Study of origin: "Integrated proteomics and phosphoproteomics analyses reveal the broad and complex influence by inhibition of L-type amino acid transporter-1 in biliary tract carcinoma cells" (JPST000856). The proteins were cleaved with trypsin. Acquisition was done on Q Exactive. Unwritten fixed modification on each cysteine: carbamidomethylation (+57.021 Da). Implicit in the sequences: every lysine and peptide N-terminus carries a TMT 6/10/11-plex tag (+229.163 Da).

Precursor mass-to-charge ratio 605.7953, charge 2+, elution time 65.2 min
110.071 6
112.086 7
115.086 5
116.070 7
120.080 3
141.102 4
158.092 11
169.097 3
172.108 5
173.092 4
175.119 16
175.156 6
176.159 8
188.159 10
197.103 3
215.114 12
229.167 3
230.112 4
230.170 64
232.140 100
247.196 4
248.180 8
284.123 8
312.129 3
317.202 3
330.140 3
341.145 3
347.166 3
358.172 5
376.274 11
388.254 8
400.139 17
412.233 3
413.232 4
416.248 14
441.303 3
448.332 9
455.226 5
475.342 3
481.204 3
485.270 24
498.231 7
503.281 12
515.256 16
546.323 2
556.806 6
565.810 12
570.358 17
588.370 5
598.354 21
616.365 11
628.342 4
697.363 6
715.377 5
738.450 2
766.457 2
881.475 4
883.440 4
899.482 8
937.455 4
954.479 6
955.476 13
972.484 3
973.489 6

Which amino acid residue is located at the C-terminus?
R, arginine.

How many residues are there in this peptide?
It contains 8 residues.

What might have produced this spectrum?
1) WS[Phospho]IPADGR, probability 99%

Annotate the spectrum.
| m/z | ion |
|---|---|
| 175.119 | y1 |
| 232.140 | y2 |
| 347.166 | y3 |
| 515.256 | y5 |
| 628.342 | y6 |
| 416.248 | b1 |
| 158.092 | y1-17 |
| 215.114 | y2-17 |
| 330.140 | y3-17 |
| 498.231 | y5-17 |
| 697.363 | y7-98 |
| 485.270 | b2-98 |
| 598.354 | b3-98 |
| 881.475 | b6-98 |
| 388.254 | a1 |
| 556.806 | prec-98^2 |
| 141.102 | int(PA-28) |
| 169.097 | int(PA) |
| 284.123 | int(PAD) |
| 341.145 | int(PADG) |
| 112.086 | imm R-17 |
| 230.170 | cleaved tag |

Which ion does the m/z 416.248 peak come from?
The ion b1 accounts for m/z 416.248: the first residue (W), charge 1+.

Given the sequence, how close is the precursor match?
theoretical_mz=605.7946; error=+1.2 ppm.